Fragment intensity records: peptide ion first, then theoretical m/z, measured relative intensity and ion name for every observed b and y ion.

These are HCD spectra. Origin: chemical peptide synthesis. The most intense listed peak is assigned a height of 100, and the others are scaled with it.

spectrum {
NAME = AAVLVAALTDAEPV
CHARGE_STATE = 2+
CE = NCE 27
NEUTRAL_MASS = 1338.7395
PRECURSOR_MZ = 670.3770
# mz	abundance %	Annotation
118.086	3	y1
143.081	2	b2
215.139	100	y2
242.150	9	b3
355.234	14	b4
415.219	2	y4
454.302	8	b5
525.340	7	b6
530.246	6	y5
596.377	11	b7
709.461	8	b8
744.377	2	y7
810.508	4	b9
996.572	2	b11
}

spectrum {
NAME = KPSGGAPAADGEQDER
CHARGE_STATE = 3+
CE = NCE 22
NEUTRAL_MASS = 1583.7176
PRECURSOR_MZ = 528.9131
# mz	abundance %	Annotation
298.164	51	b7^2
333.682	29	b8^2
367.159	29	y6^2
369.201	54	b9^2
419.188	40	y3
424.673	52	y7^2
426.714	49	b10^2
455.225	25	b11^2
460.191	34	y8^2
498.267	58	b6
519.746	100	b12^2
547.247	88	y4
666.357	90	b8
676.290	39	y5
733.311	77	y6
737.394	63	b9
848.338	71	y7
}

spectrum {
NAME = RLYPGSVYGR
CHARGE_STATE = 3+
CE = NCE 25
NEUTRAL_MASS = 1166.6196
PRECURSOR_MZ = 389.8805
# mz	abundance %	Annotation
175.119	61	y1
198.106	8	y3^2
232.140	23	y2
270.192	8	b2
337.685	4	b6^2
368.193	7	y7^2
395.204	100	y3
433.256	66	b3
494.272	20	y4
581.304	19	y5
587.330	29	b5
638.326	19	y6
674.362	35	b6
735.378	5	y7
773.430	7	b7
}

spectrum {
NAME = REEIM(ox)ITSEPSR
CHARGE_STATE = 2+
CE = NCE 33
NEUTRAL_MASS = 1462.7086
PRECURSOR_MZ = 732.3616
# mz	abundance %	Annotation
286.151	6	b2
359.204	100	y3
415.194	21	b3
528.278	6	b4
575.278	10	y5
675.313	5	b5
676.326	16	y6
788.397	8	b6
789.410	13	y7
976.477	7	b8
1105.519	44	b9
1289.604	6	b11
1307.615	7	y11
}

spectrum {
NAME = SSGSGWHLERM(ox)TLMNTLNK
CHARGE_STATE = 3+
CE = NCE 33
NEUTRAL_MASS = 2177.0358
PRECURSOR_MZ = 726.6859
# mz	abundance %	Annotation
147.113	65	y1
175.071	46	b2
232.093	5	b3
261.156	100	y2
374.240	16	y3
475.287	5	y4
549.260	7	b10^2
619.323	7	y10^2
683.844	18	y11^2
699.284	22	b7
740.387	33	y12^2
795.364	22	b14^2
808.916	53	y13^2
812.369	16	b8
852.385	25	b15^2
902.909	24	b16^2
930.466	20	y15^2
1002.493	44	y17^2
}

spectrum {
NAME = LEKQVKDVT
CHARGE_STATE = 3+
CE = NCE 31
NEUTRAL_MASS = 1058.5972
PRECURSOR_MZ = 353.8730
# mz	abundance %	Annotation
120.066	100	y1
219.134	4	y2
243.134	15	b2
334.161	1	y3
363.729	1	b6^2
371.229	4	b3
409.243	4	y7^2
421.243	16	b7^2
462.256	15	y4
470.777	1	b8^2
473.764	1	y8^2
499.287	19	b4
561.324	4	y5
598.356	8	b5
689.383	2	y6
726.451	2	b6
841.478	2	b7
}

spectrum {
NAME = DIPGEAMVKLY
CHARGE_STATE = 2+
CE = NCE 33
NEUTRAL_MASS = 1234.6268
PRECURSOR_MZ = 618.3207
# mz	abundance %	Annotation
182.081	18	y1
229.118	8	b2
295.165	18	y2
423.260	18	y3
504.265	100	y9^2
522.329	7	y4
527.784	2	b10^2
653.369	7	y5
724.406	11	y6
853.449	7	y7
910.470	26	y8
1007.523	26	y9
1054.560	3	b10
}

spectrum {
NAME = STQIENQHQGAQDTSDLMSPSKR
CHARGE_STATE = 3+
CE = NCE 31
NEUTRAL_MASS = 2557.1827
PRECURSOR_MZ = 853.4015
# mz	abundance %	Annotation
175.119	31	y1
189.087	21	b2
317.146	33	b3
430.230	18	b4
487.299	58	y4
559.272	14	b5
574.331	65	y5
705.371	74	y6
746.857	13	y14^2
818.455	51	y7
879.415	50	y16^2
933.482	47	y8
938.433	20	b8
1000.466	36	y18^2
1020.514	44	y9
1064.987	64	y19^2
1121.530	100	y20^2
1121.562	100	y10
1123.513	14	b10
1185.559	17	y21^2
1236.589	36	y11
1322.608	14	b12
1364.647	20	y12
1492.706	21	y14
}

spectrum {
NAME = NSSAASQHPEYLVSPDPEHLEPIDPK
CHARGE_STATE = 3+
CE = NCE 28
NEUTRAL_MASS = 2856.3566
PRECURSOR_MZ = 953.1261
# mz	abundance %	Annotation
147.113	5	y1
202.082	5	b2
244.166	100	y2
359.193	2	y3
360.151	2	b4
431.188	3	b5
474.761	3	y8^2
569.329	7	y5
586.752	3	b11^2
587.809	15	y10^2
643.294	3	b12^2
693.849	10	y12^2
698.372	4	y6
736.344	3	b14^2
737.365	8	y13^2
783.338	11	b8
1009.433	2	b10
1023.961	2	b19^2
1038.020	6	y18^2
1106.550	4	y19^2
1145.025	6	b21^2
1174.610	5	y10
1214.095	2	y21^2
1250.093	3	b23^2
1307.606	28	b24^2
1384.649	7	b13
1386.690	5	y12
1471.681	4	b14
1473.722	4	y13
1683.761	4	b16
}

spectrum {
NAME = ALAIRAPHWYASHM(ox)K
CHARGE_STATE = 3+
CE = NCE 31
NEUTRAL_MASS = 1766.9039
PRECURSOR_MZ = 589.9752
# mz	abundance %	Annotation
147.113	19	y1
185.128	46	b2
256.166	12	b3
294.148	33	y2
298.698	10	b6^2
347.224	3	b7^2
376.673	2	y6^2
415.753	92	b8^2
431.207	13	y3
469.713	18	y7^2
508.793	54	b9^2
518.239	16	y4
525.351	7	b5
538.243	2	y8^2
586.769	2	y9^2
589.276	42	y5
596.388	26	b6
622.287	2	y10^2
625.843	23	b11^2
669.359	17	b12^2
693.441	5	b7
700.338	9	y11^2
737.889	14	b13^2
752.340	54	y6
756.880	11	y12^2
792.399	74	y13^2
811.406	4	b14^2
830.500	100	b8
848.941	4	y14^2
938.419	29	y7
1016.579	4	b9
1075.478	3	y8
1179.642	2	b10
1250.679	3	b11
1337.711	5	b12
}

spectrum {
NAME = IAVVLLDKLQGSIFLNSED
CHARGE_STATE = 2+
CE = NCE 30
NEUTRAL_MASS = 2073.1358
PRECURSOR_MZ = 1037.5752
# mz	abundance %	Annotation
185.128	63	b2
263.087	19	y2
284.197	100	b3
350.119	21	y3
383.265	75	b4
464.162	21	y4
496.349	75	b5
609.433	37	b6
724.460	24	b7
965.639	39	b9
1093.698	51	b10
1497.904	23	b14
1610.988	19	b15
}

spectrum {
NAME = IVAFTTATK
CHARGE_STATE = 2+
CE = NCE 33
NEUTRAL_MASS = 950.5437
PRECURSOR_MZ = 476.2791
# mz	abundance %	Annotation
147.113	5	y1
213.160	33	b2
248.160	16	y2
284.197	5	b3
319.198	14	y3
420.245	16	y4
521.293	21	y5
668.361	25	y6
739.398	100	y7
838.467	23	y8
}

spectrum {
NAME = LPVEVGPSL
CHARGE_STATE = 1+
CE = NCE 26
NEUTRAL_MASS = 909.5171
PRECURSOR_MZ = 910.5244
# mz	abundance %	Annotation
211.144	6	b2
310.213	7	b3
316.187	21	y3
373.208	25	y4
439.255	55	b4
472.277	35	y5
538.324	100	b5
595.345	64	b6
601.319	18	y6
692.398	2	b7
700.388	3	y7
779.430	14	b8
797.440	19	y8
}

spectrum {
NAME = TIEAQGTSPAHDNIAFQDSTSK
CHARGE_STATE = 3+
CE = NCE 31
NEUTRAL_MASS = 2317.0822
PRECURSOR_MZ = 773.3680
# mz	abundance %	Annotation
147.113	16	y1
215.139	100	b2
234.145	16	y2
269.129	4	y5^2
335.193	11	y3
344.182	49	b3
415.219	13	b4
422.225	25	y4
537.251	24	y5
543.277	4	b5
665.310	20	y6
681.818	20	y12^2
717.336	5	y13^2
765.863	54	y14^2
809.379	26	y15^2
812.378	29	y7
859.903	11	y16^2
883.416	35	y8
888.413	75	y17^2
952.443	12	y18^2
987.961	40	y19^2
996.500	9	y9
1052.483	56	y20^2
1110.543	13	y10
1225.570	15	y11
1362.628	10	y12
1530.718	10	y14
}